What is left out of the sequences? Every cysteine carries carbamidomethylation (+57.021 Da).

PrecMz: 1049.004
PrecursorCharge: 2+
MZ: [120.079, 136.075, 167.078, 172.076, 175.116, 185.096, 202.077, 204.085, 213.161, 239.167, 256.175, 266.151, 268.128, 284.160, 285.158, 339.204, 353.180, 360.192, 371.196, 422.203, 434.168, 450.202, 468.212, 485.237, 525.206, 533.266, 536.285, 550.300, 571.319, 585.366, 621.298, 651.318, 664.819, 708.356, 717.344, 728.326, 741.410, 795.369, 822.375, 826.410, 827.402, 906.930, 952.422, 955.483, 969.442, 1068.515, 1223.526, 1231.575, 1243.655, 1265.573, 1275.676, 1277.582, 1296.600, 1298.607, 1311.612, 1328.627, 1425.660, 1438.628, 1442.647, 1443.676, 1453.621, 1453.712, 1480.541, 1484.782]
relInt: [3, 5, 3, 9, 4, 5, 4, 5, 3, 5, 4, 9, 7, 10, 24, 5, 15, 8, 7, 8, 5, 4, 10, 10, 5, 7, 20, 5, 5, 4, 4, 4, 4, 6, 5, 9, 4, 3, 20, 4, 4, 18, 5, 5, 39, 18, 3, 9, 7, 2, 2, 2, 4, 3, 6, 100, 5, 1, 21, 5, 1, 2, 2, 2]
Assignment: NGLPSVSNPYVFNGDFVDR
Match confidence: confident
Close rivals: none close
Elemental formula: C94H137N25O30; Intensity explained: 63%; Species: Sus scrofa; Precursor neutral mass: 2095.993 Da
Peak assignments:
120.08,imm(F)
136.08,imm(Y)
175.12,y1
266.15,internal-PSV-H2O
268.13,b3-NH3
284.16,internal-PSV
285.16,b3
360.19,internal-PYV
371.20,internal-PSVS
434.17,internal-FNGD
485.24,internal-PSVSN
536.29,y4
550.30,b6-H2O
651.32,y5
664.82,y11^2+
822.38,y7
906.93,y16^2+
952.42,y8-NH3
969.44,y8
1068.52,y9
1231.58,y10
1311.61,y11-NH3
1328.63,y11
1425.66,y12-NH3

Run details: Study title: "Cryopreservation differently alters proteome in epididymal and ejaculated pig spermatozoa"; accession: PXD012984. The sample comes from Sus scrofa domesticus. Sperm pellets extracted in urea/thiourea/CHAPS buffer, cleaned by 1D SDS-PAGE, in-gel trypsin digestion; nanoLC C18 180 min gradient on TripleTOF 5600, data-dependent acquisition for the spectral library and SWATH for quantification. Recorded for this sample: material: spermatozoa. The protein sample was treated with trypsin for digestion. Spectrometer: TripleTOF 5600.